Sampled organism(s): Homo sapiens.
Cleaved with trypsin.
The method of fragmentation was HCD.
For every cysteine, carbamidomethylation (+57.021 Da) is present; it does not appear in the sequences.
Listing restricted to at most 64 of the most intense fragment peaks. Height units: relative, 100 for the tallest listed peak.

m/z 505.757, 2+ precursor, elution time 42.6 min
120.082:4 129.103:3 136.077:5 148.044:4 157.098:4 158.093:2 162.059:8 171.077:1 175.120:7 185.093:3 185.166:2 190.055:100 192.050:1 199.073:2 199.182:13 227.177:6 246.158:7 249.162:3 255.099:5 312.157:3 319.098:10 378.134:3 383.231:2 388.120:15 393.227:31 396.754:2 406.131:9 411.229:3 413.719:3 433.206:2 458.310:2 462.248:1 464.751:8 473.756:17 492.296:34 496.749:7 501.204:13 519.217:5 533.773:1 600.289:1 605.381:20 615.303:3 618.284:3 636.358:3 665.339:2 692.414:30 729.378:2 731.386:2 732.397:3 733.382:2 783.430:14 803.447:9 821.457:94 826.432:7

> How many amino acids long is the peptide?
Length: 8 residues.

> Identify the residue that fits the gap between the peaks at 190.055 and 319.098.
The residue matching the gap of 129.043 is glutamate (E), residue mass 129.043.

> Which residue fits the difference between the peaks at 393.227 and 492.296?
Delta = 99.069; match: valine (V) (residue mass 99.068).

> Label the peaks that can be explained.
175.120 → y1 +R
246.158 → y2 +A
393.227 → y3 +F
492.296 → y4 +V
605.381 → y5 +L
692.414 → y6 +S
821.457 → y7 +E
411.229 → y7 2+
190.055 → b1 +[+42.0106]-M[+15.9949]
319.098 → b2 +E
406.131 → b3 +S
519.217 → b4 +L
618.284 → b5 +V
158.093 → y1-NH3
803.447 → y7-H2O
255.099 → b2-CH4SO
388.120 → b3-H2O
501.204 → b4-H2O
162.059 → a1
378.134 → a3
473.756 → prec-CH4SO 2+
496.749 → prec-H2O 2+
120.082 → imm. F

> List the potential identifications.
[+42.0106]-M[+15.9949]ESLVFAR
Confidence: near certain, 99%
Could also be: none close